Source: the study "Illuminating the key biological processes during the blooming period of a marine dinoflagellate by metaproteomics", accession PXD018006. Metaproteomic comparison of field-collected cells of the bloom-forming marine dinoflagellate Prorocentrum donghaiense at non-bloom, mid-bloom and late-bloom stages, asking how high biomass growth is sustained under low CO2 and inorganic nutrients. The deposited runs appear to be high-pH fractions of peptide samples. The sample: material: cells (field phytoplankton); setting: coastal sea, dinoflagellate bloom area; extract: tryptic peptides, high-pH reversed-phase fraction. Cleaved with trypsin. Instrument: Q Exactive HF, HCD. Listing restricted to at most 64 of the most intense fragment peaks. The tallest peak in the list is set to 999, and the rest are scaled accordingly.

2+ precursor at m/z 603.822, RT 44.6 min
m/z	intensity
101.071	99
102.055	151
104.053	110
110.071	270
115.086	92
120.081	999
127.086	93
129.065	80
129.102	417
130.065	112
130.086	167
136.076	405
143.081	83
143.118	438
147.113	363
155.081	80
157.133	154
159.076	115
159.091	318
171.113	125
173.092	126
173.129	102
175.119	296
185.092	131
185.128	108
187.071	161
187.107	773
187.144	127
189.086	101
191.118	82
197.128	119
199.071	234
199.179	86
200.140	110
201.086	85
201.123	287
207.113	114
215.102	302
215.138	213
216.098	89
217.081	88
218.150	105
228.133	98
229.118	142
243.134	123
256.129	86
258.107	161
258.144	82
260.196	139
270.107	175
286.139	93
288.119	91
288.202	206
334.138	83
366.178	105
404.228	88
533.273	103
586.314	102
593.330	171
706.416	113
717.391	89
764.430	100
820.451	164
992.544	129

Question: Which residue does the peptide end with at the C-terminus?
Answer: K, lysine.

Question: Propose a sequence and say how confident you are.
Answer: {"DTAVNLGFEIK": "99%"}

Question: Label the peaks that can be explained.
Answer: 102.055 (immonium E); 120.081 (immonium F); 129.102 (y1-H2O); 130.086 (y1-NH3); 147.113 (y1); 189.086 (a2); 199.071 (b2-H2O); 217.081 (b2); 260.196 (y2); 270.107 (b3-H2O); 288.119 (b3); 334.138 (int(GFE)); 593.330 (y5); 706.416 (y6); 820.451 (y7)

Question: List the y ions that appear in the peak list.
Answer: y1, y2, y5, y6 and y7.

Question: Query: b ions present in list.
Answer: b2 and b3.

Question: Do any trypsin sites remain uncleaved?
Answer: No site was missed.

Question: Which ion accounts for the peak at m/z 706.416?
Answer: m/z 706.416 corresponds to y6, i.e. the last 6 residues (LGFEIK), charge 1+.